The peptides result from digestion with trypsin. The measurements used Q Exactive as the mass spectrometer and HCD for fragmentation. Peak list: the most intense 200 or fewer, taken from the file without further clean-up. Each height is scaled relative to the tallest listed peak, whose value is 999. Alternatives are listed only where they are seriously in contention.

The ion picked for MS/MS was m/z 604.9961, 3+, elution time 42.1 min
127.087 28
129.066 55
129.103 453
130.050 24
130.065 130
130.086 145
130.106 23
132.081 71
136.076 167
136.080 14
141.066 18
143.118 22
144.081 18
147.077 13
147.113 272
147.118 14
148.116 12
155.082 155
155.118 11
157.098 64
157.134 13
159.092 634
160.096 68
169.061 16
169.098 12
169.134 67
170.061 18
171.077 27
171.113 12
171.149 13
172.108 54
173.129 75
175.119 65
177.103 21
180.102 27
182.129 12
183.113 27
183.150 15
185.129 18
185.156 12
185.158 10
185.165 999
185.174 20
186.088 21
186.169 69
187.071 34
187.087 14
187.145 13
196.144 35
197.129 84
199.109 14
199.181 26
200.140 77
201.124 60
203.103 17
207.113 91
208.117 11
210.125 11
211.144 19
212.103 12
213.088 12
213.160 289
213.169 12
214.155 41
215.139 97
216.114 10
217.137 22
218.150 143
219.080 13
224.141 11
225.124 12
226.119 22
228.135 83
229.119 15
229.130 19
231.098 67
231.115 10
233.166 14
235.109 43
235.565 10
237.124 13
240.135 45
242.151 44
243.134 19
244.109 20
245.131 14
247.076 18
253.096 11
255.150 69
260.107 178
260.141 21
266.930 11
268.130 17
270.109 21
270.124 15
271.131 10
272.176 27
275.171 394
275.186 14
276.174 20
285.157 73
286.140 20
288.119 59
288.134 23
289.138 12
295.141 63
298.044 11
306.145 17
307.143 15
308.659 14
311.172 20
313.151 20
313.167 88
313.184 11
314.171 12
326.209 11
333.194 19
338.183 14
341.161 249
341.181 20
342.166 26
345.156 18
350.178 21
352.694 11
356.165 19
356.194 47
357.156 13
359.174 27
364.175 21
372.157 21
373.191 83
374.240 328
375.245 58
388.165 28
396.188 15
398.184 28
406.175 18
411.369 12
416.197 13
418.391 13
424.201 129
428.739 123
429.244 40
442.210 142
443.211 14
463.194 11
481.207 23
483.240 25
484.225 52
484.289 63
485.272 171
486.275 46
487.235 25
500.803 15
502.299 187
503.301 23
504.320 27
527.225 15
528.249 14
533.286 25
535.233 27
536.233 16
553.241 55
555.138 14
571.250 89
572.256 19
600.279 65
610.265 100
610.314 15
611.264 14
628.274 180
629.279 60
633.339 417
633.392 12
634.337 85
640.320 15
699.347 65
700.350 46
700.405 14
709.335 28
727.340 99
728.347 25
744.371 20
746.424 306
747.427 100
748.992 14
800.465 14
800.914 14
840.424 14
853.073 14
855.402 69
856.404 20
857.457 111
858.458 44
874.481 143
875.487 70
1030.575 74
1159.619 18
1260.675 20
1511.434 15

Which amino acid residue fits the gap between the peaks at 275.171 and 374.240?
Gap 99.069: valine (V), residue mass 99.068.

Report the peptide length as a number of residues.
The peptide is 17 residues long.

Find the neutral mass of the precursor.
It comes to 1811.966 Da, via (m/z − 1.00728) × 3.

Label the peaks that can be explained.
147.113: y1+ +K, 218.150: y2+ +A, 275.171: y3+ +G, 374.240: y4+ +V, 502.299: y5+ +Q, 633.339: y6+ +M, 746.424: y7+ +L, 874.481: y8+ +Q, 1030.575: y10+ +GV, 1159.619: y11+ +E, 800.914: y15++, 857.457: y16++ +I, 213.160: b2+ +VI, 840.424: b8+, 129.103: y1-H2O+, 130.086: y1-NH3+, 200.140: y2-H2O+, 201.124: y2-NH3+, 485.272: y5-NH3+, 308.659: y6-NH3++, 185.165: a2+, 127.087: int(PG-CO), 129.066: int(GA), 155.082: int(PG), 157.098: int(GV), 169.061: int(EG-H2O), 183.150: int(IP-CO), 187.071: int(EG), 203.103: int(TE-CO), 211.144: int(IP), 213.088: int(TE-H2O), 214.155: int(QL-CO), 216.114: int(GW-CO), 217.137: int(LM-CO), 228.135: int(VQ), 231.098: int(TE), 242.151: int(QL), 244.109: int(GW), 245.131: int(LM), 260.107: int(MQ), 260.141: int(WT-CO), 268.130: int(EGV-H2O), 270.109: int(TEG-H2O), 270.124: int(WT-H2O), 285.157: int(GVQ), 286.140: int(EGV), 288.119: int(TEG), 288.134: int(WT), 341.161: int(PGW), 345.156: int(GWT), 356.194: int(QVGA), 359.174: int(MQV), 373.191: int(QLM), 416.197: int(MQVG), 442.210: int(PGWT), 571.250: int(PGWTE), 628.274: int(PGWTEG), 159.092: imm(W), 148.116: y1+ M+1, 160.096: imm(W) M+1, 186.169: a2+ M+1, 276.174: y3+ M+1, 342.166: int(PGW) M+1, 375.245: y4+ M+1, 443.211: int(PGWT) M+1, 486.275: y5-NH3+ M+1, 503.301: y5+ M+1, 572.256: int(PGWTE) M+1, 629.279: int(PGWTEG) M+1, 634.337: y6+ M+1, 747.427: y7+ M+1, 875.487: y8+ M+1

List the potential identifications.
* VIPGWTEGVQLMQVGAK (confidence 99%)

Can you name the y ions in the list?
y1, y2, y3, y4, y5, y6, y7, y8, y10, y11, y15 and y16.

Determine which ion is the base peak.
The ion observed at m/z 185.165 is a2+. It represents the first 2 residues (VI), charge 1+, minus CO.